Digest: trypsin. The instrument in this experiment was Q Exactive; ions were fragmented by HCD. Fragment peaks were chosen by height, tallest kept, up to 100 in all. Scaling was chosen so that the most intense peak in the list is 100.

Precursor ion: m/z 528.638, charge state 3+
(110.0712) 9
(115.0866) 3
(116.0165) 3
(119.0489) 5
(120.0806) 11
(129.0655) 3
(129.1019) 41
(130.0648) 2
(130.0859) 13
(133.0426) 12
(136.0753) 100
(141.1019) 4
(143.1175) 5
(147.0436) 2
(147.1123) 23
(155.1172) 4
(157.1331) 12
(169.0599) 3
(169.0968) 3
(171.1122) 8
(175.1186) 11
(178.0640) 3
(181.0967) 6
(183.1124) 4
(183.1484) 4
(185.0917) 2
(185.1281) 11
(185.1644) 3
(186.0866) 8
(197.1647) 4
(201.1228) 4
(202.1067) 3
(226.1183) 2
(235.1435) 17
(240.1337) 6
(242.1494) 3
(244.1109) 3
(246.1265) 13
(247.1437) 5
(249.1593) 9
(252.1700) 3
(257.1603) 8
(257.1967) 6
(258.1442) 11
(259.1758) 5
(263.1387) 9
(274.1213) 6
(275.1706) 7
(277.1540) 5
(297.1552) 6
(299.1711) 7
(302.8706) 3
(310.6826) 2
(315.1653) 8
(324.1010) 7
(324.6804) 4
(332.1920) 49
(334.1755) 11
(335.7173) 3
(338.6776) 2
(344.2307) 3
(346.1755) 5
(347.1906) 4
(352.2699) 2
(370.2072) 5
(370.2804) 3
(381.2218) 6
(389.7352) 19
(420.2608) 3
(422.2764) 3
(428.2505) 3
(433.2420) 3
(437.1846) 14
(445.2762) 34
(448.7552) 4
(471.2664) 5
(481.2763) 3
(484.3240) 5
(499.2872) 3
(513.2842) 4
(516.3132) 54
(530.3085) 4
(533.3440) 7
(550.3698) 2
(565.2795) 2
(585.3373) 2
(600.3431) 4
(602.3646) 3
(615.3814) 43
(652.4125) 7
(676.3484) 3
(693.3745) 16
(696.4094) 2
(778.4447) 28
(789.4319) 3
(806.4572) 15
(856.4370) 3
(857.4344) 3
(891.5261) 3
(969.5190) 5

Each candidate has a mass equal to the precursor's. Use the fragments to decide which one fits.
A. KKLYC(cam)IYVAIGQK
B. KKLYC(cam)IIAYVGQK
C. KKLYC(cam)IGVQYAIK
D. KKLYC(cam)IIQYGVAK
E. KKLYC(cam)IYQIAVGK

Answer: A

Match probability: 99%
Ion assignments: b2^2 at 129.1019; y1-NH3 at 130.0859; immonium C(cam) at 133.0426; immonium Y at 136.0753; int. VA-CO at 143.1175; y1 at 147.1123; int. AI-CO at 157.1331; int. VA at 171.1122; int. AI at 185.1281; int. GQ at 186.0866; int. YV-CO at 235.1435; int. AIG at 242.1494; int. C(cam)I-CO at 246.1265; int. LY-CO at 249.1593; y2-H2O at 257.1603; b2 at 257.1967; y2-NH3 at 258.1442; int. YV at 263.1387; int. C(cam)I at 274.1213; y2 at 275.1706; int. LY at 277.1540; int. IGQ at 299.1711; y3-NH3 at 315.1653; int. YC(cam) at 324.1010; y3 at 332.1920; int. YVA at 334.1755; b5-NH3^2 at 338.6776; b5^2 at 347.1906; b3-H2O at 352.2699; int. AIGQ at 370.2072; b3 at 370.2804; y4-NH3 at 428.2505; int. LYC(cam) at 437.1846; y4 at 445.2762; y5-NH3 at 499.2872; y5 at 516.3132; b4 at 533.3440; int. KLYC(cam) at 565.2795; y6 at 615.3814; b5-NH3 at 676.3484; b5 at 693.3745; y7 at 778.4447; b6-NH3 at 789.4319; b6 at 806.4572; y8 at 891.5261; b7 at 969.5190